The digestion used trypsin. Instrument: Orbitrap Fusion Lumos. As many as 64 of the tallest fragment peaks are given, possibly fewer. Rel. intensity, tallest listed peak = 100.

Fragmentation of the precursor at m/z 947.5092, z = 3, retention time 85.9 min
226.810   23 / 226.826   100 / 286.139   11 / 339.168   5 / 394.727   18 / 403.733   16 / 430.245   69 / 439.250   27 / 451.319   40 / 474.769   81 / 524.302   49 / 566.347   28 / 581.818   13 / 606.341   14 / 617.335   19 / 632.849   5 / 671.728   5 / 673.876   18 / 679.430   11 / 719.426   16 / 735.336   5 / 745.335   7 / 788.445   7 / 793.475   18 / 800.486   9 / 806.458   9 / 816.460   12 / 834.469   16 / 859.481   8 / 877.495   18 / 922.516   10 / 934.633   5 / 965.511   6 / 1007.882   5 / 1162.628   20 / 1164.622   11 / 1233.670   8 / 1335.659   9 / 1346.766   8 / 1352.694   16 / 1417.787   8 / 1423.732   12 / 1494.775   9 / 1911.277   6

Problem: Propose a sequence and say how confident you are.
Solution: (+304.21)-TAELSAAVDALAASTNQENLDK(+304.21) [firm, 99%]

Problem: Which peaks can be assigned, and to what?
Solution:
286.14,int. AVD
451.32,y1
566.35,y2
606.34,b3
679.43,y3
719.43,b4
788.45,b5-H2O
793.48,y4
806.46,b5
859.48,b6-H2O
877.50,b6
922.52,y5
1162.63,b9
1164.62,y7
1233.67,b10
1335.66,y9-NH3
1352.69,y9
1417.79,b12
1423.73,y10
1494.78,y11

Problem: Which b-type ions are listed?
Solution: b3, b4, b5, b6, b9, b10 and b12.

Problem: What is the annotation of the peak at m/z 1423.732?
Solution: The m/z 1423.732 peak is y10, meaning the last 10 residues (ASTNQENLDK), charge 1+.

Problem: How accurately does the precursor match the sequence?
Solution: The calculated m/z comes out at 947.5093, for an error of -0.1 ppm.

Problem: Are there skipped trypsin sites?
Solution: None present.